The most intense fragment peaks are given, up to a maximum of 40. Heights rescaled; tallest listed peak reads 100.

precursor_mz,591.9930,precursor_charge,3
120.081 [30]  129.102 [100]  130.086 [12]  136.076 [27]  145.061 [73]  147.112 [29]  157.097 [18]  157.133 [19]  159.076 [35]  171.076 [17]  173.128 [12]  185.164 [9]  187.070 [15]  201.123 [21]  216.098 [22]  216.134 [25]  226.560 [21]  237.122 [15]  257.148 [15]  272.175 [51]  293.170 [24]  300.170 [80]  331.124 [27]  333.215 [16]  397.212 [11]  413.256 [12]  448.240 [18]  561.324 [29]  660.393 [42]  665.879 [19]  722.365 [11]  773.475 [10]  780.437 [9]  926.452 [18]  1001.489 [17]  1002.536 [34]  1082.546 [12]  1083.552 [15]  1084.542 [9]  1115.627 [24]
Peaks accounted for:
147.112	y1
333.215	y3
448.240	y4
561.324	y5
660.393	y6
773.475	y7
1002.536	y9
1115.627	y10
665.879	y12++
145.061	b2
216.098	b3
331.124	b4
1001.489	b10
129.102	y1-H2O
130.086	y1-NH3
ID: SGADISKINDIVIDSVK
Probability correct: 0.99
Modified residues: none
Theoretical neutral mass: 1772.9520 Da
Precursor error: +2.9 ppm
Share of listed intensity explained: 47%
Protein match: Methyl-accepting chemotaxis protein (Ferpe_0433, H9UAN0)
Protein's organism: Fervidobacterium pennivorans
Neutral mass: 1772.957 Da

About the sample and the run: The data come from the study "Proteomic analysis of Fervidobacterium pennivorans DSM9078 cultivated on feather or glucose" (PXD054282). The sample material stems from Fervidobacterium pennivorans DSM 9078. Sample details: strain: DSM 9078; genome: CP003260. Proteins were digested with trypsin. Mass spectrometer: Orbitrap Exploris 480.